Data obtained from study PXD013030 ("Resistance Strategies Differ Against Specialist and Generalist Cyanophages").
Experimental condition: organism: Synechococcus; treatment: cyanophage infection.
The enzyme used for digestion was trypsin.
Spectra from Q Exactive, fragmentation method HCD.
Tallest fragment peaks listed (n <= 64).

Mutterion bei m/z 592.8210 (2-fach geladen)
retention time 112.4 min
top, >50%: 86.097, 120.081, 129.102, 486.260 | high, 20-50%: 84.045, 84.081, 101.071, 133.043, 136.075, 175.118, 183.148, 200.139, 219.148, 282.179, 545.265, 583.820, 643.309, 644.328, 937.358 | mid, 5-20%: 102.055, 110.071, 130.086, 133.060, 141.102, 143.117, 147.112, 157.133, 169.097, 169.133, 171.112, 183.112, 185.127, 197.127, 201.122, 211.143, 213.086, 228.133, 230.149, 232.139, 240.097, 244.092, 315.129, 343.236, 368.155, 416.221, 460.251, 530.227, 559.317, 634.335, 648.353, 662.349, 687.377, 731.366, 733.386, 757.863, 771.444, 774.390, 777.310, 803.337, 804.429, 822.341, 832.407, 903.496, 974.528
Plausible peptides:
1) QQQLQVLDGR - very high
PTMs: none | Elemental formula: C49H85N17O17 | Monoisotopic mass: 1183.6309 Da | Bonds covered: 5 of 9 | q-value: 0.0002 | Precursor neutral mass: 1183.627 Da | Order taken from the database: Q1-L4, L7-D8
Fragment ions: y(1) at 175.12, y(2) at 232.14, y(4) at 460.25, y(5) at 559.32, y(6) at 687.38, b(2)-NH3 at 240.10, b(3)-NH3 at 368.16, a(1) at 101.07, parent-H2O^2+ at 583.82, Q-NH3 immonium at 84.05, L/I immonium at 86.10